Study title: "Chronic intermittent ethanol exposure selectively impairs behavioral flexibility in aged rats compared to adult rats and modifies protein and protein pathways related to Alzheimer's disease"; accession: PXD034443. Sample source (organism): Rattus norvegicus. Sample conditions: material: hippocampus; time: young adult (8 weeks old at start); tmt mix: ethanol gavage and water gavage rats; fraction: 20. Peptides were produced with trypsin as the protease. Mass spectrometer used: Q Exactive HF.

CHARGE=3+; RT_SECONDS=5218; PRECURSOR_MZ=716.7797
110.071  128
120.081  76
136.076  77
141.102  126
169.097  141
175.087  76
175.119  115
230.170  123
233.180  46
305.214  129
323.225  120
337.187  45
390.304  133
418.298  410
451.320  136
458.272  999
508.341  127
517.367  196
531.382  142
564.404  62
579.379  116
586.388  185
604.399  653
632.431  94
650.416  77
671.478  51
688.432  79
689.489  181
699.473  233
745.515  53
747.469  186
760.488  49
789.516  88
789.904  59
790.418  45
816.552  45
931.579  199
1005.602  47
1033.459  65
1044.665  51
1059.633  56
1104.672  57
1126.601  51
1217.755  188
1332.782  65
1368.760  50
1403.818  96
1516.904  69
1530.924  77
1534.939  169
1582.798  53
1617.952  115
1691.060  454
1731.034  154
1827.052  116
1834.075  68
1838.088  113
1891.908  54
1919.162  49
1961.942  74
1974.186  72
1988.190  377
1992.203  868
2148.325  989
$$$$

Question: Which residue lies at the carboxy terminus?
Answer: R (arginine).

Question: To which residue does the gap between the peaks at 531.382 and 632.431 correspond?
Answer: The gap equals 101.049 and corresponds to threonine (T), which has a residue mass of 101.048.

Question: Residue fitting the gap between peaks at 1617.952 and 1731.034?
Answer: Gap 113.082: leucine or isoleucine (L/I), residue mass 113.084.

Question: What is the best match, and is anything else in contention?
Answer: [TMTpro]-IITLADIVK[TMTpro]DPVSR, confident

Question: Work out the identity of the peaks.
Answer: 458.272 (y4); 2148.325 (precursor); 1691.060 (b10); 418.298 (b1); 931.579 (b6); 1217.755 (y8); 1731.034 (y13); 531.382 (b2); 390.304 (a1); 305.214 (tag ion); 1617.952 (y12); 175.119 (y1); 1403.818 (y10); 632.431 (b3); 1516.904 (y11); 1332.782 (y9); 1104.672 (y7); 745.515 (b4); 1044.665 (b7); 760.488 (int DIVK[TMTpro]); 1005.602 (y6); 816.552 (b5)

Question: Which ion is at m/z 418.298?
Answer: The peak at m/z 418.298 is b1: the first residue (I), charge 1+.

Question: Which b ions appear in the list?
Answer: b1, b2, b3, b4, b5, b6, b7 and b10.

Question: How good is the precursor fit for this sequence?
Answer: The error is -0.1 ppm, given a calculated m/z of 716.7798.